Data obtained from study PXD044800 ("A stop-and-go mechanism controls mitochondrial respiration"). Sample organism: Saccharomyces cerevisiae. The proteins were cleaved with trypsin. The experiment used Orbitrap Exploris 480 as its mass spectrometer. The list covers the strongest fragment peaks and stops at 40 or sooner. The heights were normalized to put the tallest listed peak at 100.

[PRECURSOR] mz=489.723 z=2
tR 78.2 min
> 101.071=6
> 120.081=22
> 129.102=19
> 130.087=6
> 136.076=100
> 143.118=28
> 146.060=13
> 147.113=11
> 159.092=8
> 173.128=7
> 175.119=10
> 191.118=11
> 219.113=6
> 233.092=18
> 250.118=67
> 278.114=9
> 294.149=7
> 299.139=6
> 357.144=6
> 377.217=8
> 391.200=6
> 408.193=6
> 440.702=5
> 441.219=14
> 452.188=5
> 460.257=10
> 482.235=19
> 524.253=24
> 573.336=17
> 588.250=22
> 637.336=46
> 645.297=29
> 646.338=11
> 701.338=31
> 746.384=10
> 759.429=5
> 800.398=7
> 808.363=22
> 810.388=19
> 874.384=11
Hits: {"NYLM[Oxidation]FM[Oxidation]K": "near certain"}
PTMs: oxidation on M4 and oxidation on M6
Bonds covered: 5 of 6
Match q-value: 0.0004
Taxon: Saccharomyces cerevisiae
Peak assignments:
> 101.071=6 (?)
> 120.081=22 (immonium F)
> 129.102=19 (y1-H2O+)
> 130.087=6 (y1-NH3+)
> 136.076=100 (immonium Y)
> 143.118=28 (?)
> 146.060=13 (?)
> 147.113=11 (y1+)
> 159.092=8 (?)
> 173.128=7 (?)
> 175.119=10 (?)
> 191.118=11 (?)
> 219.113=6 (?)
> 233.092=18 (?)
> 250.118=67 (a2+)
> 278.114=9 (b2+)
> 294.149=7 (y2+)
> 299.139=6 (?)
> 357.144=6 (?)
> 377.217=8 (y3-CH4SO+)
> 391.200=6 (b3+)
> 408.193=6 (int(LM[Oxidation]F))
> 440.702=5 (?)
> 441.219=14 (y3+)
> 452.188=5 (?)
> 460.257=10 (?)
> 482.235=19 (?)
> 524.253=24 (y4-CH4SO+)
> 573.336=17 (?)
> 588.250=22 (y4+)
> 637.336=46 (y5-CH4SO+)
> 645.297=29 (?)
> 646.338=11 (?)
> 701.338=31 (y5+)
> 746.384=10 (?)
> 759.429=5 (?)
> 800.398=7 (y6-CH4SO+)
> 808.363=22 (?)
> 810.388=19 (?)
> 874.384=11 (?)